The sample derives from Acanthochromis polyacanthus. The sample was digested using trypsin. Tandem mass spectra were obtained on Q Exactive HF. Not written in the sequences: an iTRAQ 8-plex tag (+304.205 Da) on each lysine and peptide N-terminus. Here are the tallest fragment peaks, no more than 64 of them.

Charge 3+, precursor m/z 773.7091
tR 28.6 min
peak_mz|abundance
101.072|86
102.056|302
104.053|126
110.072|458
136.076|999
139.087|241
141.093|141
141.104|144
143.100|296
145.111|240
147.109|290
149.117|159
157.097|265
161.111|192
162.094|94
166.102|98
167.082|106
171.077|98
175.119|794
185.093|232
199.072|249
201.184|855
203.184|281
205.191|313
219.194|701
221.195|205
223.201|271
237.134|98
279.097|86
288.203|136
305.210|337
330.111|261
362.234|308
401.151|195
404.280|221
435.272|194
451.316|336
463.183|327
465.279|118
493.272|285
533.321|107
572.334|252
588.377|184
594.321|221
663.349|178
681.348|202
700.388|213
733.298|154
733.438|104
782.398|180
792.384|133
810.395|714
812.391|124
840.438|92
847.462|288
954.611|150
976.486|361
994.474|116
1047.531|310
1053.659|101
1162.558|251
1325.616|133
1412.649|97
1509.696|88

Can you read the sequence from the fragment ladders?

Taking the precursor at m/z 773.7091 with its charge of 3+, we get a neutral mass of 2318.105 Da.

From a start of water plus a proton (19.018), the y ions read from the C-terminal end:
y1 175.119: +156.101 = R
y2 288.203: +113.084 = L/I
y3 435.272: +147.069 = F
y4 572.334: +137.062 = H
y5 700.388: +128.054 = Q
y6 847.462: +147.074 = F
y7 976.486: +129.024 = E
y8 1047.531: +71.045 = A
y9 1162.558: +115.027 = D
y10 1325.616: +163.058 = Y
y11 1412.649: +87.033 = S
y12 1509.696: +97.047 = P
Between the last y ion and the whole peptide (MH+): 809.42 = a gap of unknown composition

b series, N-terminal residue first, counted from a proton (1.007):
b1 362.234: +361.227 = G with the terminal +304.21
b2 493.272: +131.038 = M
b3 594.321: +101.049 = T
b4 681.348: +87.027 = S
b5 810.395: +129.047 = E
b7 994.474: +184.079 = possibly P + S (order not shown)

The peptide matched here is GMTSEPSYDAEFQHFLR; its mass is calculated as 2318.094 Da. Caveat: nothing in these steps tells L from I.

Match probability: 90%
Peak labels: 101.07 (Q immonium); 102.06 (E immonium); 104.05 (M immonium); 110.07 (H immonium); 136.08 (Y immonium); 157.10 (int PS-CO); 167.08 (int PS-H2O); 175.12 (y(1)); 185.09 (int PS); 279.10 (int YD); 288.20 (y(2)); 305.21 (whole tag); 362.23 (b(1)); 435.27 (y(3)); 463.18 (int PSYD); 465.28 (a(2)); 493.27 (b(2)); 572.33 (y(4)); 594.32 (b(3)); 663.35 (b(4)-H2O); 681.35 (b(4)); 700.39 (y(5)); 782.40 (a(5)); 792.38 (b(5)-H2O); 810.40 (b(5)); 847.46 (y(6)); 976.49 (y(7)); 994.47 (b(7)); 1047.53 (y(8)); 1162.56 (y(9)); 1325.62 (y(10)); 1412.65 (y(11)); 1509.70 (y(12))